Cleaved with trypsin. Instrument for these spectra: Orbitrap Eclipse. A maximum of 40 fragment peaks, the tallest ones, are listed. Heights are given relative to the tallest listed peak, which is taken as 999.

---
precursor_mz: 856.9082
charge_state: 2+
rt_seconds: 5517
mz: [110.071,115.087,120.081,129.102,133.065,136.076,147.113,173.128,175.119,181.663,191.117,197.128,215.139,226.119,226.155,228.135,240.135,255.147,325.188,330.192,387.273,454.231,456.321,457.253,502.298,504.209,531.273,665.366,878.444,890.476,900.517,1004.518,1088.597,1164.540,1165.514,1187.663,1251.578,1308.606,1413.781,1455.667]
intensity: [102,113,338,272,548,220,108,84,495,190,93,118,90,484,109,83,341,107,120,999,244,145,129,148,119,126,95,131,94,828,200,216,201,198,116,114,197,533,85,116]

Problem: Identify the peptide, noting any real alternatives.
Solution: GSLFGSC(+57.02)NPQYDIVR (99%)

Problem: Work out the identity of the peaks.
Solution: {"immonium F": 120.081, "immonium Y": 136.076, "y1": 175.119, "int PQ": 226.119, "b3-H2O": 240.135, "y3": 387.273, "y4": 502.298, "int PQYD": 504.209, "y5": 665.366, "y7": 890.476, "y8": 1004.518, "y9": 1164.540, "y10": 1251.578, "y11": 1308.606, "y12": 1455.667}

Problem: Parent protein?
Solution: Putative alcohol dehydrogenase D (adhD, P9WQB9), residues 310 to 324.

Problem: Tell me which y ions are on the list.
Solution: y1, y3, y4, y5, y7, y8, y9, y10, y11 and y12.

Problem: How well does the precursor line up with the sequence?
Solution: The deviation from the calculated m/z of 856.9067 is +1.8 ppm.